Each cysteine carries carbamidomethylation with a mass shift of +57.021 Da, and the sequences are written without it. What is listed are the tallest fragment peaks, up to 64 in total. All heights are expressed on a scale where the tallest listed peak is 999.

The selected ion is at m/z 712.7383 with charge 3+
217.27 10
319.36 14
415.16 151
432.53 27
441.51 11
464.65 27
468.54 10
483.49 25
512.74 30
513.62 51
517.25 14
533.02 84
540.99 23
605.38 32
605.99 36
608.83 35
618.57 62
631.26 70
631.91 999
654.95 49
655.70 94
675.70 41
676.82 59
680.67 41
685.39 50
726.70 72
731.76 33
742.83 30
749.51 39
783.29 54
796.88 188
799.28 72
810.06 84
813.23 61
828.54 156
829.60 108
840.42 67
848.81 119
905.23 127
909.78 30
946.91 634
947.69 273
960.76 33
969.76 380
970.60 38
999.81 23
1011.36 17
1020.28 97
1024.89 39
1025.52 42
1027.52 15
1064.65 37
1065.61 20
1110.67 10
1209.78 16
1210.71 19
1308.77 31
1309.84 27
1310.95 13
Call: LMPVVVLDRGEVPLWLSGR
Probability: 0.99
Modifications: none
Formula: C98H162N26O25S
Precursor error: +0.3 ppm
Bonds covered: 7 of 18
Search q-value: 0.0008
Species: Gallus gallus
Neutral mass: 2135.193 Da
Stretches of unproven order: L1-M2, P3-V4, L7-G10, P13-R19
Ion assignments:
217.27 10 = unassigned
319.36 14 = unassigned
415.16 151 = y4-NH3 or y7²⁺
432.53 27 = unassigned
441.51 11 = unassigned
464.65 27 = unassigned
468.54 10 = unassigned
483.49 25 = unassigned
512.74 30 = unassigned
513.62 51 = unassigned
517.25 14 = unassigned
533.02 84 = y14³⁺
540.99 23 = b10²⁺
605.38 32 = b11²⁺
605.99 36 = unassigned
608.83 35 = unassigned
618.57 62 = unassigned
631.26 70 = unassigned
631.91 999 = unassigned
654.95 49 = b12²⁺
655.70 94 = unassigned
675.70 41 = unassigned
676.82 59 = unassigned
680.67 41 = unassigned
685.39 50 = unassigned
726.70 72 = unassigned
731.76 33 = unassigned
742.83 30 = unassigned
749.51 39 = y13²⁺
783.29 54 = unassigned
796.88 188 = unassigned
799.28 72 = y14²⁺
810.06 84 = unassigned
813.23 61 = unassigned
828.54 156 = y7
829.60 108 = unassigned
840.42 67 = unassigned
848.81 119 = y15²⁺
905.23 127 = unassigned
909.78 30 = unassigned
946.91 634 = y17²⁺
947.69 273 = unassigned
960.76 33 = unassigned
969.76 380 = unassigned
970.60 38 = unassigned
999.81 23 = unassigned
1011.36 17 = unassigned
1020.28 97 = unassigned
1024.89 39 = unassigned
1025.52 42 = unassigned
1027.52 15 = unassigned
1064.65 37 = unassigned
1065.61 20 = unassigned
1110.67 10 = unassigned
1209.78 16 = b11
1210.71 19 = unassigned
1308.77 31 = b12
1309.84 27 = b12 M+1
1310.95 13 = unassigned

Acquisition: The sample was taken from Gallus gallus. Proteins were subjected to digestion with trypsin. Analysis was carried out on LTQ Orbitrap Velos. Fragment m/z values are accurate only to about 0.5.